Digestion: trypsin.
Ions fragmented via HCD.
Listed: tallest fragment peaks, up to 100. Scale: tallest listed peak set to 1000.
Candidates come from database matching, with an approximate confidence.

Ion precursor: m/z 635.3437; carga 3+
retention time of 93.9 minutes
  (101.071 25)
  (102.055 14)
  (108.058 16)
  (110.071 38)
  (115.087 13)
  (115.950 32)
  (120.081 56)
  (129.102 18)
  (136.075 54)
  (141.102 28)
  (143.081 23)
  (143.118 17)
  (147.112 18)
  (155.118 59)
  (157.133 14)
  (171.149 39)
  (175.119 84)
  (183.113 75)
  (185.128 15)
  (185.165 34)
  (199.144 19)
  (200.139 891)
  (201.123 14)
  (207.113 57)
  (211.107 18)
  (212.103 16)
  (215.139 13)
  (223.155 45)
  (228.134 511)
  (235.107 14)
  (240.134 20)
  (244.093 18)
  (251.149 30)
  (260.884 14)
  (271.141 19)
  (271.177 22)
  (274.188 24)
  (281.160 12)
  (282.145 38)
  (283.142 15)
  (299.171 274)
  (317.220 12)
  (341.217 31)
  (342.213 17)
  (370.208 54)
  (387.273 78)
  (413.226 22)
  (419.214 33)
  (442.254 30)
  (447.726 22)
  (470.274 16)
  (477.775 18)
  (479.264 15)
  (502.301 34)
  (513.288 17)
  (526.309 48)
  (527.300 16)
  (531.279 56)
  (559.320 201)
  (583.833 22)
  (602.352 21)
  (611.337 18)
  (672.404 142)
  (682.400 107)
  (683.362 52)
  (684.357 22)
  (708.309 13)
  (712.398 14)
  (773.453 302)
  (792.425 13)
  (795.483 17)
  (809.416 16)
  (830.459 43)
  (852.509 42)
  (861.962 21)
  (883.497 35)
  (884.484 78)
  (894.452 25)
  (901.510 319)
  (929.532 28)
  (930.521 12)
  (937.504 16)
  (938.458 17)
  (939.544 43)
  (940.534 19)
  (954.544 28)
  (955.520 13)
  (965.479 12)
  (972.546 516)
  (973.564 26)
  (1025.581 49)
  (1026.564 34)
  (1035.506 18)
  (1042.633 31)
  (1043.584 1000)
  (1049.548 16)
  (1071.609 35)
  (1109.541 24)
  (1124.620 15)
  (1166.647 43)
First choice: HILDFGPGGASGLGVLTHR
Posterior probability: 0.90
Competing matches: none in contention
Formula: C85H134N26O24
Calculated monoisotopic mass: 1903.0064 Da
Mass error: +1.5 ppm
Backbone bonds with an ion: 13 of 18
Observed mass: 1903.009 Da
Termini: one end was not made by the enzyme
Marked peaks: 110.071 (H immonium), 120.081 (F immonium), 175.119 (y1), 207.113 (y3^2+), 223.155 (a2), 240.134 (b4^2+), 251.149 (b2), 413.226 (y3), 419.214 (b8^2+), 447.726 (b9^2+), 470.274 (y9^2+), 479.264 (b4), 526.309 (y4), 611.337 (y13^2+), 682.400 (y6), 683.362 (b6), 795.483 (y7), 852.509 (y8), 894.452 (b9), 939.544 (y9), 965.479 (b10), 1109.541 (b12), 1124.620 (y12)